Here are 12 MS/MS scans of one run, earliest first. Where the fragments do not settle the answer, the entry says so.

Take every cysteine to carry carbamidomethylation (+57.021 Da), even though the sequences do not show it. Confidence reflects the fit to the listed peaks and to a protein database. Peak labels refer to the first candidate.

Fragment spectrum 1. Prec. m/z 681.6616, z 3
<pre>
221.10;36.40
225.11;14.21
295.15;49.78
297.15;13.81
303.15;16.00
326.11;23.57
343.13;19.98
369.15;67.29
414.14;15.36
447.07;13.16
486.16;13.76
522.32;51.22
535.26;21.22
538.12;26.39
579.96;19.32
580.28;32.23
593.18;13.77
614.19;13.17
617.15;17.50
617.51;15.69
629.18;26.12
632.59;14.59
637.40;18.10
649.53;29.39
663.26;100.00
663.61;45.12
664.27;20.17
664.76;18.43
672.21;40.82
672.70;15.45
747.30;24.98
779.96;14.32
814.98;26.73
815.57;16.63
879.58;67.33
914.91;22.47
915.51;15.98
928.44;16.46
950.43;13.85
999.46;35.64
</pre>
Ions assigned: 414.14 (b5), 522.32 (y12++), 593.18 (y14++), 614.19 (b7), 747.30 (y9), 814.98 (y19++), 879.58 (y20++), 914.91 (y21++), 928.44 (b11), 950.43 (y22++), 999.46 (b12)
Candidate: AAAAEAEEGGAAPAKAEGGAAGSK selected as M+1, probable, 90%
Elemental formula: C83H136N26O34; Theoretical neutral mass: 2040.9712 Da; Matched intensity: 28%; Neutral mass: 2041.963 Da (M+1 peak)

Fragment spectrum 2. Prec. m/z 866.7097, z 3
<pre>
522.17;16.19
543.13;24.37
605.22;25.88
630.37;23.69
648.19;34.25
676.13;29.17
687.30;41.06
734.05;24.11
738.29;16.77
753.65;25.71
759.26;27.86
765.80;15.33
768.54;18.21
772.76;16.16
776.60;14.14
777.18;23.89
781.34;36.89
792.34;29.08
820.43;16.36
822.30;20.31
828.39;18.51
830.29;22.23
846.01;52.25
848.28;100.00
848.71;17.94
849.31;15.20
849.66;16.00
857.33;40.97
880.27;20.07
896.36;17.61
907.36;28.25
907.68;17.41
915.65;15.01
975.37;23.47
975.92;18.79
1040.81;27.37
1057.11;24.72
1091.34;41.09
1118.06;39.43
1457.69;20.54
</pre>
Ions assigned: 630.37 (b7-H2O), 648.19 (b7), 676.13 (y12++), 738.29 (b14++), 820.43 (y7), 846.01 (b16++), 907.36 (y8), 975.37 (y17++), 1040.81 (y18++), 1091.34 (y19++), 1118.06 (y20-H2O++), 1457.69 (b14-H2O)
Candidate: SADAATMPSREETQSQSNDESVEK selected as M+1, probable, 90%
Elemental formula: C101H165N31O47S; Theoretical neutral mass: 2596.1195 Da; Matched intensity: 33%; Neutral mass: 2597.107 Da (M+1 peak)

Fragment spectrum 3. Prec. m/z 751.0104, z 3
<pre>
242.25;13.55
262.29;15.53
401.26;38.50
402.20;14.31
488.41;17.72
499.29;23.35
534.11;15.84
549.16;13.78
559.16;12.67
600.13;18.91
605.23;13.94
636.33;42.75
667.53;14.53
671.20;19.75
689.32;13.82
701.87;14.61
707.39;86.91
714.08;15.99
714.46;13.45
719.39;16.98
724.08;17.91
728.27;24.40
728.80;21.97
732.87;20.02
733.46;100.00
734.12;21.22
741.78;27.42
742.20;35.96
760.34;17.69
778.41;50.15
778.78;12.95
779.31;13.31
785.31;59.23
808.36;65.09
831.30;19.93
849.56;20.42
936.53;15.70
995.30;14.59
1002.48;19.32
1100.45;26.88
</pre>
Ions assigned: 499.29 (b5), 549.16 (y5), 636.33 (y6), 689.32 (y7-H2O), 701.87 (b15++), 707.39 (y7), 714.46 (b7), 734.12 (y16++), 760.34 (y17-H2O++ or y8-H2O), 778.41 (y8), 785.31 (b8), 808.36 (b18++), 849.56 (y9), 936.53 (y10), 1002.48 (b22++), 1100.45 (b11)
Candidate: LDAAQSQAP(+15.99)SDSGASAAASTEATK, unlikely, 35%
Neutral mass: 2250.009 Da

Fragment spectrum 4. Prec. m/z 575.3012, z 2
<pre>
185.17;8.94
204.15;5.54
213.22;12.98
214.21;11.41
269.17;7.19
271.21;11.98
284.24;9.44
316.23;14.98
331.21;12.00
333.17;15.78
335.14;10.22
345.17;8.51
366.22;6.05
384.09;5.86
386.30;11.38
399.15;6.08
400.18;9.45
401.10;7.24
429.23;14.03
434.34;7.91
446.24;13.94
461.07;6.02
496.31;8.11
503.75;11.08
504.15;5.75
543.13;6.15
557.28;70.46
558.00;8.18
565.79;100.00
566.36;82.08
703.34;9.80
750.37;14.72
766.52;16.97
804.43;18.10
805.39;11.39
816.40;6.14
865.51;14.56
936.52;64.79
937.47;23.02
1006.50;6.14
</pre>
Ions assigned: 185.17 (a2), 213.22 (b2), 284.24 (b3), 335.14 (y3), 399.15 (b4), 434.34 (y4), 565.79 (p-H2O++), 750.37 (y7), 865.51 (y8), 936.52 (y9), 937.47 (y9 iso1)
Candidate: VLADGCVVTSK selected as M+1, confident, 99%
Elemental formula: C48H85N13O17S; Theoretical neutral mass: 1147.5907 Da; Matched intensity: 39%; Neutral mass: 1148.588 Da (M+1 peak)

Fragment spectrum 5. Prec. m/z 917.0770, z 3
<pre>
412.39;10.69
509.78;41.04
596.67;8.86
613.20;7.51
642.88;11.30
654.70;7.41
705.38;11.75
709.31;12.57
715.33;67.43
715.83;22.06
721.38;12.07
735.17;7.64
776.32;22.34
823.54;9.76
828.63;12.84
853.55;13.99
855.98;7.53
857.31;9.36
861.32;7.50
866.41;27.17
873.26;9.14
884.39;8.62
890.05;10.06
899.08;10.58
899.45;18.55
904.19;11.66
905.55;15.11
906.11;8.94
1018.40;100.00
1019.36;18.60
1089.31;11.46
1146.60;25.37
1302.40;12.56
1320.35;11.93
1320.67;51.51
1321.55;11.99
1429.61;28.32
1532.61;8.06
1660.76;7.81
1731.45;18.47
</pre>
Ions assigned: 509.78 (y9++), 613.20 (b6), 705.38 (y6), 709.31 (b13++), 715.33 (y14++), 776.32 (y7 or b7), 857.31 (b17-H2O++), 866.41 (b17++), 904.19 (b8), 905.55 (y8), 1018.40 (y9), 1019.36 (y9 iso1), 1089.31 (y10), 1146.60 (y11), 1320.67 (b12), 1321.55 (b12 iso1), 1429.61 (y14), 1532.61 (b14), 1660.76 (b16)
Candidate: QLLNGSYQSNSQPDAGAP(+15.99)EANDSQNK, possible, 40%
Neutral mass: 2748.209 Da

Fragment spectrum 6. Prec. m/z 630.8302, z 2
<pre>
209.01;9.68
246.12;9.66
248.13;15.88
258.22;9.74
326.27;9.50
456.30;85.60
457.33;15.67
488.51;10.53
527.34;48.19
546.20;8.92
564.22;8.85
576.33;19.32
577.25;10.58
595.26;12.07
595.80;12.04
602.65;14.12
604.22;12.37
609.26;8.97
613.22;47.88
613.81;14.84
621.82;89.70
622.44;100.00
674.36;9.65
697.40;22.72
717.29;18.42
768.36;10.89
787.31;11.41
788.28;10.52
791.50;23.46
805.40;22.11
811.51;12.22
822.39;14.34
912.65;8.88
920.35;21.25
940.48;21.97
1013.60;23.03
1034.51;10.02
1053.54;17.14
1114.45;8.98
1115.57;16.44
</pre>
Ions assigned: 246.12 (y2), 248.13 (b2), 456.30 (y4), 457.33 (y4 iso1), 527.34 (y5), 546.20 (b5-H2O), 564.22 (b5), 604.22 (b6-NH3), 621.82 (p-H2O++), 697.40 (y7), 717.29 (b7-NH3), 787.31 (b8-H2O), 805.40 (b8), 811.51 (y8), 912.65 (y9), 1013.60 (y10), 1114.45 (b11)
Candidate: SCTTNGLAPLVK, confident, 99%
Elemental formula: C53H93N15O18S; Theoretical neutral mass: 1259.6544 Da; Matched intensity: 49%; Neutral mass: 1259.646 Da; Peptide ends: one end was not made by the enzyme

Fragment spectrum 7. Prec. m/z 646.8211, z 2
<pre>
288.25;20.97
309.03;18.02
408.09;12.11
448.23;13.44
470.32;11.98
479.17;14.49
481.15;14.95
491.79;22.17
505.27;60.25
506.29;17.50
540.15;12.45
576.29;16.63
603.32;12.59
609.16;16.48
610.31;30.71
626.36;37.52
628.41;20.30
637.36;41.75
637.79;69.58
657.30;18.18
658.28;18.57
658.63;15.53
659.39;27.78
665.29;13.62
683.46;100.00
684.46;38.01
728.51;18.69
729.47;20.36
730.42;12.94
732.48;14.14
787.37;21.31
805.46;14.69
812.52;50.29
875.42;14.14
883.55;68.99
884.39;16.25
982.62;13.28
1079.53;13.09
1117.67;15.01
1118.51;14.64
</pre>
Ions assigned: 288.25 (y2), 448.23 (y3), 470.32 (b5-H2O), 505.27 (y4), 506.29 (y4 iso1), 576.29 (y5), 603.32 (b6), 637.79 (p-H2O++), 787.37 (b8), 875.42 (y8), 1117.67 (b11)
Candidate: SLDTADLAGCIR selected as M+1, probable, 90%
Elemental formula: C52H90N16O20S; Theoretical neutral mass: 1290.6238 Da; Matched intensity: 27%; Neutral mass: 1291.628 Da (M+1 peak)

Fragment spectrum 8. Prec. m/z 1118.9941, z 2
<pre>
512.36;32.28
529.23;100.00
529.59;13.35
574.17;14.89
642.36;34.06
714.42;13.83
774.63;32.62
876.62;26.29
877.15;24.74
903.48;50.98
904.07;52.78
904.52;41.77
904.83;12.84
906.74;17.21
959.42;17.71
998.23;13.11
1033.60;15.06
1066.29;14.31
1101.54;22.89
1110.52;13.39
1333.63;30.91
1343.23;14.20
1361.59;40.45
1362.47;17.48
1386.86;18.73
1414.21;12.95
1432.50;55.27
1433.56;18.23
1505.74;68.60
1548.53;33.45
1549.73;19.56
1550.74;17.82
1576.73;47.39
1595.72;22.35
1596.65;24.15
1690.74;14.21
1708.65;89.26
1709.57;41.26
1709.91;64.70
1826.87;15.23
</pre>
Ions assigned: 529.23 (y5), 574.17 (b4), 642.36 (y6), 714.42 (b6-H2O), 876.62 (y8), 903.48 (b16++), 904.07 (b8), 1033.60 (b9), 1333.63 (y12), 1361.59 (b12), 1362.47 (b12 iso1), 1432.50 (b13), 1433.56 (b13 iso1), 1505.74 (y14), 1576.73 (y15), 1595.72 (b14), 1596.65 (b14 iso1), 1690.74 (b15-H2O), 1708.65 (b15), 1709.57 (b15 iso1), 1826.87 (y17)
Candidate: (+27.99)-HNMYSAGDETNLAYLPNNGK, probable, 85%
Elemental formula: C95H141N27O34S; Theoretical neutral mass: 2235.9855 Da; Matched intensity: 64%; Neutral mass: 2235.974 Da

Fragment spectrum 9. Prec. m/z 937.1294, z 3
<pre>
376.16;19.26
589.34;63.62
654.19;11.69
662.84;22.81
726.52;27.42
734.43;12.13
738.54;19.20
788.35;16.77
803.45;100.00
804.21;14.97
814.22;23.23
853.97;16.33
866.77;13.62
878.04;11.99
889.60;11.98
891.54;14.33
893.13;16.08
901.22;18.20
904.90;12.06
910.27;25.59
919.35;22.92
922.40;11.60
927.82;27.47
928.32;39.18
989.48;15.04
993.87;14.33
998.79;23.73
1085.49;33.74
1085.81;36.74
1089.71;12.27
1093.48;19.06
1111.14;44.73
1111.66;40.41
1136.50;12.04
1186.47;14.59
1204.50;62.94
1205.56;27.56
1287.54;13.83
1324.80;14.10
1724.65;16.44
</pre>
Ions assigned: 376.16 (y3), 662.84 (y13++), 734.43 (b15-H2O++), 788.35 (y7), 803.45 (y16++), 814.22 (b8), 853.97 (y17++ or b18-H2O++), 889.60 (y8), 901.22 (b9), 904.90 (y18++), 989.48 (y20-H2O++), 998.79 (y20++), 1085.49 (y10), 1111.14 (y23++), 1186.47 (b12-H2O), 1204.50 (b12), 1205.56 (b12 iso1), 1324.80 (y13), 1724.65 (b18)
Candidate: WSDAEPGASTTTP(+15.99)PAPAAPVTIDLATQK, unlikely, 20% or WSDAEPGASTTTPP(+15.99)APAAPVTIDLATQK, unlikely, 20%
Too few site-determining ions to place the modification firmly.
Neutral mass: 2808.366 Da

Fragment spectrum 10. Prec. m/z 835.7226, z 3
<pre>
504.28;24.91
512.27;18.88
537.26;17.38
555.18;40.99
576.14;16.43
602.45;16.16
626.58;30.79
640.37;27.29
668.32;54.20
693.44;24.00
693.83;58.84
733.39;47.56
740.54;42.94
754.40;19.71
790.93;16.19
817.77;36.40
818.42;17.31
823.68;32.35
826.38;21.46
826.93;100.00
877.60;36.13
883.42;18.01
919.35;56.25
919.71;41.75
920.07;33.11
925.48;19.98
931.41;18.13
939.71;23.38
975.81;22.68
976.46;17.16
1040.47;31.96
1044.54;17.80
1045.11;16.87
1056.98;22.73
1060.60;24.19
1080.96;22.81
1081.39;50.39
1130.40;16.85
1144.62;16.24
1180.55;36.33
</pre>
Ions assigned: 537.26 (b4-H2O), 555.18 (b4), 576.14 (y10++), 626.58 (y6), 640.37 (y11++ or a5), 668.32 (b5), 733.39 (y13++), 740.54 (y7), 754.40 (b19+++), 790.93 (y14++), 826.38 (y15++ or a6), 877.60 (y8), 883.42 (b14++), 919.35 (y16++), 925.48 (b7), 931.41 (b15-H2O++), 976.46 (y17++), 1040.47 (b8), 1044.54 (y18++), 1081.39 (b18++), 1130.40 (b19++)
Candidate: (+27.99)-TQCHIWADADECLHNPIAVVK, probable, 90%
Elemental formula: C108H165N31O34S2; Theoretical neutral mass: 2504.1577 Da; Matched intensity: 51%; Neutral mass: 2504.146 Da

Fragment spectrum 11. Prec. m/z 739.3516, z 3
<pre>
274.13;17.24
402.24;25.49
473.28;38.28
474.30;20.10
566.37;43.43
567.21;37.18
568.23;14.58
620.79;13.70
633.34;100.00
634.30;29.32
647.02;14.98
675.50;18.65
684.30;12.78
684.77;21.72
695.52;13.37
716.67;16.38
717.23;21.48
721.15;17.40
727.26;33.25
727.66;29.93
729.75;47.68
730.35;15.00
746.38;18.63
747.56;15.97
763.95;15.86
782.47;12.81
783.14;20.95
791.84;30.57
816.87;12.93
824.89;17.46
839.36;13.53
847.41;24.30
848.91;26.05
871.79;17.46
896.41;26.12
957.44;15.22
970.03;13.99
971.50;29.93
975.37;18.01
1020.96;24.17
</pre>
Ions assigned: 274.13 (y2), 402.24 (y3), 473.28 (y4), 633.34 (y5), 634.30 (y5 iso1), 675.50 (b13-H2O++), 684.77 (b13++), 746.38 (y6), 782.47 (b15-H2O++), 791.84 (b15++), 816.87 (y15++), 839.36 (b8), 847.41 (y7), 957.44 (y8-H2O), 975.37 (y8), 1020.96 (b19++)
Candidate: THDDLADAATDLQTLCAQVR selected as M+2, confident, 99%
Elemental formula: C90H148N28O35S; Theoretical neutral mass: 2213.0383 Da; Matched intensity: 44%; Neutral mass: 2215.033 Da (M+2 peak)

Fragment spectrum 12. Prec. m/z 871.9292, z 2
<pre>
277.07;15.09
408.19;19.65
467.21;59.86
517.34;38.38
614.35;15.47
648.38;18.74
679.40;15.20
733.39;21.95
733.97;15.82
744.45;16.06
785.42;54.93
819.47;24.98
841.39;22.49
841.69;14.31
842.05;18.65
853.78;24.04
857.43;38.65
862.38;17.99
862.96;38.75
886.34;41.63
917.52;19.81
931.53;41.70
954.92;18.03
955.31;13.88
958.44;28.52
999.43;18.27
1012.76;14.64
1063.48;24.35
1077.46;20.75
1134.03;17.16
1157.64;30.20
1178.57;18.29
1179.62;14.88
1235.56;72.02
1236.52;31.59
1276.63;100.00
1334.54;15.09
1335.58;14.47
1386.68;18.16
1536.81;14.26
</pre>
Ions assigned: 467.21 (y4), 614.35 (y5), 744.45 (b8), 785.42 (y8), 857.43 (b9), 862.96 (p-H2O++), 886.34 (y9), 958.44 (b10), 999.43 (y10), 1157.64 (y12), 1276.63 (b14), 1386.68 (y14), 1536.81 (b16)
Candidate: SGIVTQSALTGGGFPYTS, probable, 90%
Elemental formula: C77H119N19O27; Theoretical neutral mass: 1741.8523 Da; Matched intensity: 44%; Neutral mass: 1741.844 Da; Peptide ends: one end was not made by the enzyme

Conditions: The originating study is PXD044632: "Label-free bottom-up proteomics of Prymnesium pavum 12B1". Sample species: Prymnesium parvum. Experimental condition: strain: 12B1; material: lyophilized cell pellet; extract: tryptic peptides (urea/SDS lysate). Digestion: trypsin. Precursors were fragmented using CID; instrument: Orbitrap Fusion. Fragment tolerance: 0.5 m/z.